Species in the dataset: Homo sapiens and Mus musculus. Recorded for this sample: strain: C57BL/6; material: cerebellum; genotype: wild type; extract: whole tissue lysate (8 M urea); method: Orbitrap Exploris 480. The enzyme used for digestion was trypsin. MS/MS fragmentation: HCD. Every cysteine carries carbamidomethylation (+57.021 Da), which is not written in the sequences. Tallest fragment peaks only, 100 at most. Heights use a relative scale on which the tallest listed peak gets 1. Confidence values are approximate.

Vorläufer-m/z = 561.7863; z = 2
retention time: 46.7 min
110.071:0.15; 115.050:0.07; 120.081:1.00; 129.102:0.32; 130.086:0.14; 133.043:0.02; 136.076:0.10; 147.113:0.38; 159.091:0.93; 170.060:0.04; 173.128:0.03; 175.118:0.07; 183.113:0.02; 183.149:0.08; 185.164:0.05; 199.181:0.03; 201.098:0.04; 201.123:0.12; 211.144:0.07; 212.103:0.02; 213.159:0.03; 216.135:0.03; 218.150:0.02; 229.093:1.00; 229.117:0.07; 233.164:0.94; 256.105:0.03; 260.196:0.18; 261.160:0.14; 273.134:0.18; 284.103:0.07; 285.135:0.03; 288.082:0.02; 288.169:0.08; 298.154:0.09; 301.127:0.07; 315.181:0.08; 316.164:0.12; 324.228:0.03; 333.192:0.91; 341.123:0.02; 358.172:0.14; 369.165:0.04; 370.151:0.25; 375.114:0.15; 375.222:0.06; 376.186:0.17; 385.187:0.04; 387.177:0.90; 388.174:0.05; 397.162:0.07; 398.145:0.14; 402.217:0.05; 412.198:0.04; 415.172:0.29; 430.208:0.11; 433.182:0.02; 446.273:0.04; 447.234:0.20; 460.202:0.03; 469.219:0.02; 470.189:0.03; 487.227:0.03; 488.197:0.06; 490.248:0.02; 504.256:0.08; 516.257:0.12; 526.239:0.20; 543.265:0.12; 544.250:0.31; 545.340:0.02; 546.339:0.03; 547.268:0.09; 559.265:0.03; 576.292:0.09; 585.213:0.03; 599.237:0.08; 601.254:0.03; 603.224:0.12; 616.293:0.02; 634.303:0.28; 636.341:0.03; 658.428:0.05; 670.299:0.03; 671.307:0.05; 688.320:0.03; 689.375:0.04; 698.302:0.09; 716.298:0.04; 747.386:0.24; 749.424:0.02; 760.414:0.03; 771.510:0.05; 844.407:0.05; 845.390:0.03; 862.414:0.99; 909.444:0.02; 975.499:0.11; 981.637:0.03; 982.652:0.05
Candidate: FIDLSGDDIK (99%)
Calculated monoisotopic mass: 1121.5605 Da; Precursor mass error: -2.1 ppm
Assigned peaks: y1 147.11, y2 260.20, y3 375.22, y4 490.25, y5 547.27, y6 634.30, y7 747.39, y8 862.41, y9 975.50, b2 261.16, b3 376.19, y1-H2O 129.10, y1-NH3 130.09, y6-H2O 616.29, y8-H2O 844.41, y8-NH3 845.39, b3-H2O 358.17, a2 233.16, internal-GDD 288.08, internal-SGDD 375.11, imm(F) 120.08